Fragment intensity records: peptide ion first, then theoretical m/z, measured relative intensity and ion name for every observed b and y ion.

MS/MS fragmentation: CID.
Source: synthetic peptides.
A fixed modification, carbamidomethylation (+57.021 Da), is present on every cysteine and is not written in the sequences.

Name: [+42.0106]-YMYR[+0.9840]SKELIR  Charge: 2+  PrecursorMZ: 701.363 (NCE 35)
288.203; 4 y2
337.122; 18 b2
372.655; 1 b5^2+
373.232; 2 y6^2+
401.287; 11 y3
451.775; 1 y7^2+
500.185; 22 b3
501.223; 4 b7^2+
530.330; 17 y4
533.306; 15 y8^2+
598.826; 20 y9^2+
614.308; 10 b9^2+
657.270; 5 b4
658.425; 32 y5
744.302; 3 b5
745.457; 100 y6
872.397; 1 b6
902.542; 14 y7
1001.440; 6 b7
1065.605; 8 y8
1114.524; 2 b8
1196.646; 2 y9
1227.608; 6 b9

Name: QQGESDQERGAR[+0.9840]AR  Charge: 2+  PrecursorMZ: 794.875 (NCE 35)
246.156; 2 y2
472.755; 6 y8^2+
531.300; 1 y5
573.784; 4 y10^2+
645.247; 4 b6
666.816; 2 y12^2+
687.401; 1 y6
773.306; 100 b7
902.349; 2 b8
944.502; 5 y8

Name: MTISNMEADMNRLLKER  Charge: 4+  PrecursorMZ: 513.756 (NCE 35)
233.095; 5 b2
415.896; 4 y10^3+
530.308; 2 y8^2+
569.615; 24 y14^3+
587.822; 4 y9^2+
607.310; 100 y15^3+
623.340; 12 y10^2+
640.992; 70 y16^3+
687.862; 5 y11^2+
753.382; 2 y12^2+
810.403; 3 y13^2+
853.919; 12 y14^2+

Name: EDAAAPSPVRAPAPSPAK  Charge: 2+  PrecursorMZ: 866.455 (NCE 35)
315.203; 9 y3
316.114; 3 b3
387.151; 2 b4
402.235; 1 y4
458.188; 4 b5
499.287; 11 y5
545.822; 7 y11^2+
570.325; 1 y6
589.338; 2 y12^2+
637.864; 53 y13^2+
667.377; 8 y7
673.383; 23 y14^2+
709.357; 7 b15^2+
738.414; 4 y8
739.326; 1 b8
744.420; 100 y16^2+
757.884; 1 b16^2+
793.402; 5 b17^2+
801.934; 9 y17^2+
838.394; 2 b9
894.516; 6 y9
993.584; 1 y10
994.495; 3 b10
1065.532; 8 b11
1090.637; 14 y11
1162.585; 1 b12
1177.669; 5 y12
1233.622; 27 b13
1274.722; 68 y13
1330.675; 1 b14
1345.759; 5 y14
1417.707; 15 b15
1585.797; 2 b17

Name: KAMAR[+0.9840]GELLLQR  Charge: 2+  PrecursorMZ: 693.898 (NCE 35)
303.178; 2 y2
331.180; 2 b3
402.217; 5 b4
416.262; 6 y3
528.812; 1 y9^2+
529.346; 5 y4
559.302; 2 b5
594.332; 1 y10^2+
629.850; 2 y11^2+
642.430; 7 y5
745.366; 2 b7
771.472; 6 y6
828.494; 100 y7
858.450; 2 b8
971.534; 2 b9
985.579; 5 y8
1056.616; 4 y9
1084.618; 2 b10
1187.656; 4 y10
1212.677; 2 b11
1258.694; 5 y11

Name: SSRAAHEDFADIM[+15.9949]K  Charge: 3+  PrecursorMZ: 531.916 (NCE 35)
261.633; 3 y4^2+
294.148; 6 y2
297.152; 4 y5^2+
305.656; 41 b6^2+
331.172; 2 b3
370.686; 49 y6^2+
402.210; 2 b4
407.232; 33 y3
428.199; 91 y7^2+
473.247; 12 b5
492.721; 4 y8^2+
501.225; 23 b9^2+
522.259; 14 y4
536.744; 2 b10^2+
561.250; 5 y9^2+
593.296; 20 y5
594.257; 100 b11^2+
610.306; 33 b6
632.287; 2 y11^2+
650.799; 17 b12^2+
724.317; 27 b13^2+
739.348; 4 b7
740.365; 22 y6
854.375; 3 b8
855.392; 20 y7
984.434; 10 y8
1187.508; 1 b11

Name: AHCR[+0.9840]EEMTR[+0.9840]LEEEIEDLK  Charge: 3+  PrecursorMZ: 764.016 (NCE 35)
260.197; 13 y2
375.224; 43 y3
458.176; 2 b7^2+
502.743; 4 y8^2+
504.266; 52 y4
508.700; 12 b8^2+
526.219; 3 b4
559.285; 13 y9^2+
587.242; 33 b9^2+
617.350; 34 y5
637.827; 8 y10^2+
643.784; 25 b10^2+
655.262; 7 b5
688.351; 15 y11^2+
708.306; 53 b11^2+
746.393; 48 y6
753.871; 6 y12^2+
772.827; 3 b12^2+
784.304; 7 b6
818.393; 4 y13^2+
837.348; 44 b13^2+
875.436; 63 y7
882.914; 1 y14^2+
893.890; 51 b14^2+
915.345; 18 b7
958.412; 83 b15^2+
1004.478; 78 y8
1016.392; 47 b8
1041.472; 8 y16^2+
1072.467; 100 b17^2+
1117.562; 42 y9
1173.478; 9 b9
1274.647; 3 y10
1286.562; 4 b10
1375.695; 2 y11